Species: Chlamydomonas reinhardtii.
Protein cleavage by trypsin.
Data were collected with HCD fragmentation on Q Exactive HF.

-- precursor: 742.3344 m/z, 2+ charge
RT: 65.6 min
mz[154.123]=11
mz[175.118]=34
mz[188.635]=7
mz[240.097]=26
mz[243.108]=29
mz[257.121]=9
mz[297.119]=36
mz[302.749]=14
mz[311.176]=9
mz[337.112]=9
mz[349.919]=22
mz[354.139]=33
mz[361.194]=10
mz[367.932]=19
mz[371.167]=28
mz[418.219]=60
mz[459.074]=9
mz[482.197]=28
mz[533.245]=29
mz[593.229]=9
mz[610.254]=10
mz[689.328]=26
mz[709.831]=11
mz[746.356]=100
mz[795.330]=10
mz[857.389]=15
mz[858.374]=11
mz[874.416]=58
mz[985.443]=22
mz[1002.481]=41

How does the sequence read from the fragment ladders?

The neutral mass is 1482.654 Da for the 2+ precursor at m/z 742.3344.

With water plus a proton (19.018) as the starting point, the y ladder from the C-terminus reads:
y1 175.118: +156.100 = R
y2 361.194: +186.076 = W
y3 418.219: +57.025 = G
y4 533.245: +115.026 = D
y ion 689.328: +156.083 = perhaps R, or G + V (order unknown)
y ion 746.356: +57.028 = G
y ion 874.416: +128.060 = Q
y ion 1002.481: +128.065 = Q
Beyond the last y ion, up to the whole peptide (MH+): 481.18 = a gap that this step does not resolve

The b ladder begins at 1.007 (a proton) and is read from the N-terminus:
b ion 240.097: +239.090 = a gap that this step does not resolve
b ion 297.119: +57.022 = G
b ion 354.139: +57.020 = G
b ion 482.197: +128.058 = Q
b ion 610.254: +128.057 = Q
b ion 795.330: +185.076 = perhaps A + N, or G + Q (order unknown)

The steps fix <gap 239.090>GGQQQG<gap 156.083>DGWR, where a mass stands for residues that they leave open.

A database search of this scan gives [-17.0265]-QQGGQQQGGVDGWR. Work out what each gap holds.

239.090: [-17.0265]-QQ, 239.091 by calculation
156.083: GV, 156.090 by calculation
Calculated mass 1482.660 Da; observed 1482.654 Da.

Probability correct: 99%
Peak identities: y7 at 746.356; y3 at 418.219; y8 at 874.416; y9 at 1002.481; b3 at 297.119; y1 at 175.118; b4 at 354.139; y4 at 533.245; int QGG at 243.108; int QGGQ at 371.167; b5 at 482.197; b2 at 240.097; y6 at 689.328; y9-NH3 at 985.443; y8-NH3 at 857.389; y2 at 361.194; b8 at 795.330; b6 at 610.254; b4-NH3 at 337.112; b6-NH3 at 593.229; int QQ at 257.121